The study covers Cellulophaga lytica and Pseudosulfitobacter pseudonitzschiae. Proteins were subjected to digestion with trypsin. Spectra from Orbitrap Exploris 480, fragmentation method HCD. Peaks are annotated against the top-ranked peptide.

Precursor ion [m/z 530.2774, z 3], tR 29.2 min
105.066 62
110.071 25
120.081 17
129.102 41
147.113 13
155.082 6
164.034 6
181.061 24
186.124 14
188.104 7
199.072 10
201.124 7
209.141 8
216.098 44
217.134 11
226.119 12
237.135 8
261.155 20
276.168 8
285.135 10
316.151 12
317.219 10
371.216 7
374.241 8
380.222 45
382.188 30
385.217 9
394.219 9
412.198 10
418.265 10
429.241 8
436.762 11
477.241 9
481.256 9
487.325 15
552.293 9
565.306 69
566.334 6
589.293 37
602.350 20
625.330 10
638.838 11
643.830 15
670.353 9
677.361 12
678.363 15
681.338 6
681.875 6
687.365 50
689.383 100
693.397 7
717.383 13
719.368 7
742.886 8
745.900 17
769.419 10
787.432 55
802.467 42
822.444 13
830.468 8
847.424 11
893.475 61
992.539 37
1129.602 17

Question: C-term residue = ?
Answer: K, that is, lysine.

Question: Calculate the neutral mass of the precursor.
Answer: 1587.810 Da, i.e. (m/z − 1.00728) × 3.

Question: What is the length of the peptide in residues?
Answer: 14 residues.

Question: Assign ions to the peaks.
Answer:
147.11 y1
317.22 y3
418.27 y4
693.40 y6
822.44 y7
893.48 y8
992.54 y9
1129.60 y10
565.31 y10^2
638.84 y11^2
687.37 y12^2
216.10 b2
129.10 y1-H2O
201.12 y4-NH3^2
678.36 y12-H2O^2
742.89 y13-NH3^2
199.07 b2-NH3
188.10 a2
382.19 internal-PFH
481.26 internal-PFHV
552.29 internal-PFHVA
681.34 internal-PFHVAE
110.07 Imm-H
120.08 Imm-F

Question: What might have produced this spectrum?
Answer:
  SQPFHVAEQFTGLK - 0.99

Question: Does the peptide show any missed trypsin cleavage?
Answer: No missed cleavages.

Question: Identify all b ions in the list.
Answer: b2.